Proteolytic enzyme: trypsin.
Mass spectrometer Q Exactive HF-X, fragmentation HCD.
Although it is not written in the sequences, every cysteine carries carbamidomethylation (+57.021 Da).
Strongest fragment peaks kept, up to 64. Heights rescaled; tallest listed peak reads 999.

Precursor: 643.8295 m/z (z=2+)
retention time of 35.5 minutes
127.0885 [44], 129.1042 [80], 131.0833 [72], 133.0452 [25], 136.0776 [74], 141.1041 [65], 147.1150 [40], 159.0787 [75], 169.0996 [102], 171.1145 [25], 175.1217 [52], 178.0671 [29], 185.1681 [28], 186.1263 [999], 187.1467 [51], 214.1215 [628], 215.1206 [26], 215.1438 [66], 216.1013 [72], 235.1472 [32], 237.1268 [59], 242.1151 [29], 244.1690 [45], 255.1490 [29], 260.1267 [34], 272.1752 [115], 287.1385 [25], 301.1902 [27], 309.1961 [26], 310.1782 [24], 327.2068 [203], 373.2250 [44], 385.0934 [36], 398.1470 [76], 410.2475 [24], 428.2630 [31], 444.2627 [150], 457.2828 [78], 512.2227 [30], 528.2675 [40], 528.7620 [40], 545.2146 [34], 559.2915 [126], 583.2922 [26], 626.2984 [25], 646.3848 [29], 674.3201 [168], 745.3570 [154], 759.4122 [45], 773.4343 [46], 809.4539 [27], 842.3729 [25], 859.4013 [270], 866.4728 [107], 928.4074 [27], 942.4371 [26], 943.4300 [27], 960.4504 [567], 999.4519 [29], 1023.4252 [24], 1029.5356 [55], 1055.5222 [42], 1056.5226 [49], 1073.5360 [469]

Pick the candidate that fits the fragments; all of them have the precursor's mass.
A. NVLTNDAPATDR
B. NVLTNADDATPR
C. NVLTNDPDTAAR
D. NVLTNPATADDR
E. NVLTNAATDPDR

Option B, NVLTNADDATPR. Matches (b and y ions) = 8 for A, 12 for B, 7 for C, 7 for D and 8 for E.

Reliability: firm, 99%
Peak assignments: y1 175.1217, a2 186.1263, internal-LT-CO 187.1467, b2 214.1215, internal-LT 215.1438, internal-TN 216.1013, y2-NH3 255.1490, y2 272.1752, internal-TNA 287.1385, b3-H2O 309.1961, b3-NH3 310.1782, b3 327.2068, y3 373.2250, b4-H2O 410.2475, y4 444.2627, y10-H2O++ 528.2675, y10-NH3++ 528.7620, y5 559.2915, y6 674.3201, y7 745.3570, y8-NH3 842.3729, y8 859.4013, y9-H2O 942.4371, y9-NH3 943.4300, y9 960.4504, y10-H2O 1055.5222, y10-H2O M+1 1056.5226, y10 1073.5360